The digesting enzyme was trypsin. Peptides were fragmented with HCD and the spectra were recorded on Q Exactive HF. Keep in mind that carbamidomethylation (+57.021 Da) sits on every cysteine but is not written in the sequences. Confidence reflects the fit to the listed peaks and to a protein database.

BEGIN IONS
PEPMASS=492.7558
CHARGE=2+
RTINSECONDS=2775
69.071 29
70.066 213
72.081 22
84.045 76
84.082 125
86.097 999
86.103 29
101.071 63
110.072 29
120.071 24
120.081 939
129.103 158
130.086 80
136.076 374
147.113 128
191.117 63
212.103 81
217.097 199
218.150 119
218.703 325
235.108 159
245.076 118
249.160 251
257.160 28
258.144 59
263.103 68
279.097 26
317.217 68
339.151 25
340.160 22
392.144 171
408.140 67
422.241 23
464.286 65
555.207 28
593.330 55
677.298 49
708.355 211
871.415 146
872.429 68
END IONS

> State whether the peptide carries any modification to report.
Nope.

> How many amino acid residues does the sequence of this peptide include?
It has 8 residues.

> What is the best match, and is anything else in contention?
1. IYDEFVAK, 0.99

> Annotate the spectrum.
ion	m/z
immonium V	72.08
immonium E-H2O	84.05
immonium K-NH3	84.08
immonium L/I	86.10
immonium F	120.08
y1-H2O	129.10
y1-NH3	130.09
immonium Y	136.08
y1	147.11
y2	218.15
DE internal	245.08
a2	249.16
YD internal	279.10
y3	317.22
DEF internal	392.14
YDE internal	408.14
y4	464.29
YDEF internal	555.21
y5	593.33
y6	708.36
y7	871.42